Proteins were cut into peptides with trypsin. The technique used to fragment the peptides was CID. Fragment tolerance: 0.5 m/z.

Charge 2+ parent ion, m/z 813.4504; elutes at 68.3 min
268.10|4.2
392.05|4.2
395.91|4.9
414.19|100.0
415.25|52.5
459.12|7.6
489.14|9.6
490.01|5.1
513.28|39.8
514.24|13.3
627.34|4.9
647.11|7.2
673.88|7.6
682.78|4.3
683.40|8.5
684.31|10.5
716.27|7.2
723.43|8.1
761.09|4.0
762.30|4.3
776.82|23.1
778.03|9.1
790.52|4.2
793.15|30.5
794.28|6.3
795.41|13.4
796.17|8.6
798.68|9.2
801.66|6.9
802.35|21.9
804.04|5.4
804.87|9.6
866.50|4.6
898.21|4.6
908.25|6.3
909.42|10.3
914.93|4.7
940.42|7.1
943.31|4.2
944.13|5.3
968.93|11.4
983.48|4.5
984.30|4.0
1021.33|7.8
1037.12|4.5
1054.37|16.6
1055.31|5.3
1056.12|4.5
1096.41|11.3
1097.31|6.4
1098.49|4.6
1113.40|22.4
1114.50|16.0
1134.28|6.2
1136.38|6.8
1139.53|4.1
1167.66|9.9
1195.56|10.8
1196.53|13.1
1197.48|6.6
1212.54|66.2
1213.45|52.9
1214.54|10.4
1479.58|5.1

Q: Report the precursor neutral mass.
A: A neutral mass of 1624.886 Da follows from (m/z − 1.00728) × 2.

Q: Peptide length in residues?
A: Length: 15 residues.

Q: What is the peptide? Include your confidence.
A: MVDILNEQGIVPGIK (prob. 0.99)

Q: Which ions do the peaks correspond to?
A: 414.19 = y4, 1212.54 = b11, 1213.45 = b11 isotope, 513.28 = y5, 1113.40 = b10, 1054.37 = y10, 1114.50 = b10 isotope, 514.24 = y5 isotope, 1096.41 = b10-NH3, 1195.56 = b11-NH3, 1167.66 = y11, 683.40 = y7, 459.12 = b4, 940.42 = y9, 1097.31 = b10-NH3 isotope, 1055.31 = y10 isotope, 1479.58 = b14, 983.48 = b9-NH3, 943.31 = b8

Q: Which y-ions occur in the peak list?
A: y4, y5, y7, y9, y10 and y11.